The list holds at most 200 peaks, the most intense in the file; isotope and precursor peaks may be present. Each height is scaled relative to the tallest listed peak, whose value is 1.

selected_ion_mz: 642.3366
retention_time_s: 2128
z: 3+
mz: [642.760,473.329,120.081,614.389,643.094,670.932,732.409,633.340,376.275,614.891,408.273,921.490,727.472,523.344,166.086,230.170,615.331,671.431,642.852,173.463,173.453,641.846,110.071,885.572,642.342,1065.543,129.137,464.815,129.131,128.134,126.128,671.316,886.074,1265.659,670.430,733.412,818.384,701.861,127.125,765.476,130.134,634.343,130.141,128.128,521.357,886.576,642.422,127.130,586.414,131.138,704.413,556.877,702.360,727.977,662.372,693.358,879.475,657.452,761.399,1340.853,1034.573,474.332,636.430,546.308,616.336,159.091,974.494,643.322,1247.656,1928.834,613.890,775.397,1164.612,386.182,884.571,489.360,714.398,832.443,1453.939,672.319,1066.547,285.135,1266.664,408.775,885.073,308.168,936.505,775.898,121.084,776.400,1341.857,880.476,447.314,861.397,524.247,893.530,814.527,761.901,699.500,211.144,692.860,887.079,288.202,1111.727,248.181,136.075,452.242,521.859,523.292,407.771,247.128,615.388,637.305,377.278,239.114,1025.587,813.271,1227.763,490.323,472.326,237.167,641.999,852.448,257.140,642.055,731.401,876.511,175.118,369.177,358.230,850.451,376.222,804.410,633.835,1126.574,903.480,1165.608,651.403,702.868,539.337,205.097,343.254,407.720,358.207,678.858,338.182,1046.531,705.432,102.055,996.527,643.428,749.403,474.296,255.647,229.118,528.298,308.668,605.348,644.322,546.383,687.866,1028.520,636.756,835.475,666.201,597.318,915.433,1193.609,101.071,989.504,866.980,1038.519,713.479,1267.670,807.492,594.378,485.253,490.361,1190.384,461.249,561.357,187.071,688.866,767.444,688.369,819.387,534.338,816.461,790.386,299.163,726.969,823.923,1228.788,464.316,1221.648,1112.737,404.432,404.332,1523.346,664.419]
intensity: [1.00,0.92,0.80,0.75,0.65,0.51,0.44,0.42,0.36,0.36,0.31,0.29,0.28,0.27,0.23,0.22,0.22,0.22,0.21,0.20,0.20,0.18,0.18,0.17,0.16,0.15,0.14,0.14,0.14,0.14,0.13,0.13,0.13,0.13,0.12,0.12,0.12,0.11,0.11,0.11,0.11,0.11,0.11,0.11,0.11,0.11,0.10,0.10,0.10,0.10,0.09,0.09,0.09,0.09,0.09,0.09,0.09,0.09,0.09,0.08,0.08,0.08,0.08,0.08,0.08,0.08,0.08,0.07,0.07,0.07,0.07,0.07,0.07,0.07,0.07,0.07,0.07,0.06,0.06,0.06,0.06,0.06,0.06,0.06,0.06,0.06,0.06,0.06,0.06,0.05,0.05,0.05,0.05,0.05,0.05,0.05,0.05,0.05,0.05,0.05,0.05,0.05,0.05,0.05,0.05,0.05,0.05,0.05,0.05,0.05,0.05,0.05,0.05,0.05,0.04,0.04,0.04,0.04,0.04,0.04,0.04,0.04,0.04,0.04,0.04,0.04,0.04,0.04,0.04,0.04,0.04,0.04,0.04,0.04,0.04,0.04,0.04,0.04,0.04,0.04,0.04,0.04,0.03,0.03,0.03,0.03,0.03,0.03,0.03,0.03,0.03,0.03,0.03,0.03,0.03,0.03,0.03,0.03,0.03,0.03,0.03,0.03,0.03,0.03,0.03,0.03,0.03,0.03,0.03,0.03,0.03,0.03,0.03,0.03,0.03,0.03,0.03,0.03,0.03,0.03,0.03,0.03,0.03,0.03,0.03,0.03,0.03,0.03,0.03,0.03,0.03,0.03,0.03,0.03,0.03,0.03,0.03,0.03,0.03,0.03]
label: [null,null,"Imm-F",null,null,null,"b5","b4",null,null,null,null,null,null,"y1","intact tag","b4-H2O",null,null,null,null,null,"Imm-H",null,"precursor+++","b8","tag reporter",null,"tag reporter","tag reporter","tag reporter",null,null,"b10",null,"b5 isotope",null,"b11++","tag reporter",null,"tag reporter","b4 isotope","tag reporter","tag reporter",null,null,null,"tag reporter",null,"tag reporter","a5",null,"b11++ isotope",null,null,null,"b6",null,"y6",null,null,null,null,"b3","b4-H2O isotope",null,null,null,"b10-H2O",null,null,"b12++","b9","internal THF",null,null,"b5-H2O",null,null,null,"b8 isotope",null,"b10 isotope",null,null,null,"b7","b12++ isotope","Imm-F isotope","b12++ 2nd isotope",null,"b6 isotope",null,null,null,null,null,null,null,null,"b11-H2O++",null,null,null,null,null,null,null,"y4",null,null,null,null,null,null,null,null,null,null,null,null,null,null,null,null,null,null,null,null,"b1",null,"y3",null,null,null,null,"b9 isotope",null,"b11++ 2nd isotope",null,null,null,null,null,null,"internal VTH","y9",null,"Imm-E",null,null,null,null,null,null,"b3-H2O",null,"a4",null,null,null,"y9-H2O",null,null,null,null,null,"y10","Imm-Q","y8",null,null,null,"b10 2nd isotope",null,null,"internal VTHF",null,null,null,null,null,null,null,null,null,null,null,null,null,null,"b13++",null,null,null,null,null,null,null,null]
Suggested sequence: (+229.16)-QSTSVFGEVTHFPLF, probability 99%
PTMs: a TMT 6/10/11-plex tag on the N-terminus; Formula: C88[13C]4H134N19[15N]O25; Theoretical neutral mass: 1923.9934 Da; Cleavages seen: 13 of 14; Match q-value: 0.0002; Source protein: Sperm microtubule associated protein 1 (SPMAP1, A8MV24); Organism: Homo sapiens; Observed mass: 1923.988 Da; Order taken from the database: S2-T3

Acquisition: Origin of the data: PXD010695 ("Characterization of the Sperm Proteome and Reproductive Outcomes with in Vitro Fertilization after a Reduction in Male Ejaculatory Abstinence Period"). Sample organism: Homo sapiens. The sample: material: sperm from semen; clinical group: normal. Cleaved with trypsin. Fragmentation was carried out by HCD, with Orbitrap Fusion as the instrument.